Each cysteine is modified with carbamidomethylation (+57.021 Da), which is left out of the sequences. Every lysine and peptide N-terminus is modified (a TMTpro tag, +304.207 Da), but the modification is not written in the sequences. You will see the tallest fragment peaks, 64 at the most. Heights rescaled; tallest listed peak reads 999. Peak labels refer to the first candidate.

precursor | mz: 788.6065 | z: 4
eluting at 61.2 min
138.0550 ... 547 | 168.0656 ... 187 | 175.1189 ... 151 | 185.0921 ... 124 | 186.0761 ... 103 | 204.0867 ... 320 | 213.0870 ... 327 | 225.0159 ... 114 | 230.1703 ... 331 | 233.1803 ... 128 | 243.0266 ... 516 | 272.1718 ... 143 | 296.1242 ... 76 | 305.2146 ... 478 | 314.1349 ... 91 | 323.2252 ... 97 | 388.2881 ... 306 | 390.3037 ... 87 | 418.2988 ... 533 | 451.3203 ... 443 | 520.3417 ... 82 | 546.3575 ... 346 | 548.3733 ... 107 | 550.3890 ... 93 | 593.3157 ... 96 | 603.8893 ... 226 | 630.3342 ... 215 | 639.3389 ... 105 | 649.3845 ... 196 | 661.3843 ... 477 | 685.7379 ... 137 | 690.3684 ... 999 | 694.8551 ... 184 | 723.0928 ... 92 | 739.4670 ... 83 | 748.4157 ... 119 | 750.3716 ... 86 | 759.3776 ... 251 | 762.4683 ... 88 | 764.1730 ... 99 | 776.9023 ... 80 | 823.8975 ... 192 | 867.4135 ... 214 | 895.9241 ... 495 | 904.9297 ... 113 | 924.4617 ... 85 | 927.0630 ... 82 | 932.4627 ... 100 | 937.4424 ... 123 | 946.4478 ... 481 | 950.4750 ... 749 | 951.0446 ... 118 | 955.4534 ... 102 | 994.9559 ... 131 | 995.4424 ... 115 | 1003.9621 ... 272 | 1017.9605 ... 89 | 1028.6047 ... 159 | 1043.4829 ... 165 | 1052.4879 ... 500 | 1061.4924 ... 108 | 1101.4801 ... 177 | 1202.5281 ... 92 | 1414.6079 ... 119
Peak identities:
- y1, 175.1189
- y2, 272.1718
- y5, 593.3157
- y6, 690.3684
- y18^2, 995.4424
- y20^2, 1101.4801
- b1, 418.2988
- b2, 546.3575
- b3, 661.3843
- b4, 748.4157
- b6, 950.4750
- y12-H3PO4^2, 630.3342
- y13-H3PO4^2, 694.8551
- y15-H3PO4^2, 823.8975
- y16-H3PO4^2, 867.4135
- y17-H3PO4^2, 895.9241
- y18-H3PO4^2, 946.4478
- y19-H3PO4^2, 1003.9621
- y20-H3PO4^2, 1052.4879
- b6-H2O, 932.4627
- a1, 390.3037
- internal-SP, 185.0921
- internal-DP, 213.0870
- internal-PDT-H2O, 296.1242
- internal-PDT, 314.1349
- cleaved tag, 305.2146
Call: LQDSSDPDTGSEEEGSSRLS[Phospho]PPHSPR (45%); else LQDSSDPDTGSEEEGSS[Phospho]RLSPPHSPR (25%); else LQDSSDPDTGSEEEGS[Phospho]SRLSPPHSPR (25%)
Protein match: Rho guanine nucleotide exchange factor 2 (ARHGEF2, Q92974)
Residues: 937-962
Measured neutral mass: 3150.397 Da

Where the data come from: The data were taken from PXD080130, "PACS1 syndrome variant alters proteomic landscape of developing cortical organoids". Origin (species): Homo sapiens. Conditions of this sample: material: cortical organoids. The sample was digested using trypsin. These are HCD spectra acquired on Orbitrap Fusion Lumos.